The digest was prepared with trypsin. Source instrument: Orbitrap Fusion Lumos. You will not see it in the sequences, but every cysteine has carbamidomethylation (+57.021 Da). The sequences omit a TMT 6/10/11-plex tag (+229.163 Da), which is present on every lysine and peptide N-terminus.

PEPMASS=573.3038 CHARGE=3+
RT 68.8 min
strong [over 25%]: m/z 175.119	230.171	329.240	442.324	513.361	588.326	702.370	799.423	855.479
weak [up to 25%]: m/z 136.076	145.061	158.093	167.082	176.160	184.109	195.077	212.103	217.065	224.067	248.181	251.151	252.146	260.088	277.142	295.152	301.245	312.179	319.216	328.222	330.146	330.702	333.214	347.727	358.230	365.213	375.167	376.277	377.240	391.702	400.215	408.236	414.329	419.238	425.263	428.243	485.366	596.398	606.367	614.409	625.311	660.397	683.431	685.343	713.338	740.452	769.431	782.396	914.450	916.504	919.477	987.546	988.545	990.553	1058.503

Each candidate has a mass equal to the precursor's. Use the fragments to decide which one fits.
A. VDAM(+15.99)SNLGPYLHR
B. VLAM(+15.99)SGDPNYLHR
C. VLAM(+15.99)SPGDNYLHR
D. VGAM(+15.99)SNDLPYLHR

Best fit: B
Tally of matched b and y ions: 7 for A, 14 for B, 10 for C and 5 for D.

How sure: 99%
Peak annotations: 513.361 -> b3; 799.423 -> y6; 442.324 -> b2; 230.171 -> tag ion; 175.119 -> y1; 702.370 -> y5; 329.240 -> b1; 588.326 -> y4; 855.479 -> b7-CH4SO; 312.179 -> y2; 212.103 -> internal-PN; 425.263 -> y3; 301.245 -> a1; 660.397 -> b4; 596.398 -> b4-CH4SO; 295.152 -> y2-NH3; 375.167 -> internal-PNY; 919.477 -> b7; 782.396 -> y6-NH3; 400.215 -> y6^2; 136.076 -> Imm-Y; 685.343 -> y5-NH3; 485.366 -> a3; 145.061 -> internal-SG; 260.088 -> internal-SGD; 184.109 -> internal-PN-CO; 1058.503 -> y9; 414.329 -> a2; 158.093 -> y1-NH3; 391.702 -> y6-NH3^2; 251.151 -> internal-LH; 408.236 -> y3-NH3; 625.311 -> internal-PNYLH; 683.431 -> b5-CH4SO; 740.452 -> b6-CH4SO; 914.450 -> y7